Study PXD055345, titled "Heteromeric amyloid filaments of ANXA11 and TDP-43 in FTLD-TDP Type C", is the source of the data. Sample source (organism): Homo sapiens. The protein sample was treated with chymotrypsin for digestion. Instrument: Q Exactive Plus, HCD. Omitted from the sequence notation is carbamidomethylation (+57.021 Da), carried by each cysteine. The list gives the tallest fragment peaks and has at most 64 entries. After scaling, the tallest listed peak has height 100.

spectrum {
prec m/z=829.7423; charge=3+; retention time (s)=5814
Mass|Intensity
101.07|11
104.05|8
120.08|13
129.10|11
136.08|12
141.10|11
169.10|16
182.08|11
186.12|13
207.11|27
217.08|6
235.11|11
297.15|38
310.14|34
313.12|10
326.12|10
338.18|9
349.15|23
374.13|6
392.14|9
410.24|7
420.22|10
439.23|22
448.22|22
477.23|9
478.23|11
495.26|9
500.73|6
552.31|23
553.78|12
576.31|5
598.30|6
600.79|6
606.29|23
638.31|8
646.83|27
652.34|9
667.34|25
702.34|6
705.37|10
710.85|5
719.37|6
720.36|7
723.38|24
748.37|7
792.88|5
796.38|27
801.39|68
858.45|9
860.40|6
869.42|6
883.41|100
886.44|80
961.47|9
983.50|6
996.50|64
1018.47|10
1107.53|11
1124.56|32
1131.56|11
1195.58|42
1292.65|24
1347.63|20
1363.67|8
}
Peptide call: SFNVKFYPPDPAQLSEDITRY [0.99]
Modified residues: none
Theoretical neutral mass: 2486.2118 Da
Mass error: -2.7 ppm
Protein's organism: Homo sapiens
Measured neutral mass: 2486.205 Da
Residues whose order the peaks leave open: S1-F2, P9-D10, P11-A12
Assigned peaks:
- y1 +Y, 182.08
- y2 +R, 338.18
- y3 +T, 439.23
- y4 +I, 552.31
- y5 +D, 667.34
- y6 +E, 796.38
- y7 +S, 883.41
- y8 +L, 996.50
- y9 +Q, 1124.56
- y14^2, 801.39
- b2 +SF, 235.11
- b3 +N, 349.15
- b4 +V, 448.22
- b5 +K, 576.31
- b6 +F, 723.38
- b7 +Y, 886.44
- b8 +P, 983.50
- b10 +PD, 1195.58
- b12 +PA, 1363.67
- y9-NH3, 1107.53
- y9-H2O^2, 553.78
- y14-NH3^2, 792.88
- b6-H2O, 705.37
- b7-NH3, 869.42
- a2, 207.11
- a4, 420.22
- a7, 858.45
- int. PA-CO, 141.10
- int. PA, 169.10
- int. SE, 217.08
- int. PAQ, 297.15
- int. PPD, 310.14
- int. PAQL, 410.24
- int. PPDPA, 478.23
- int. PPDPAQ, 606.29
- Imm-Q, 101.07
- Imm-F, 120.08
- Imm-Y, 136.08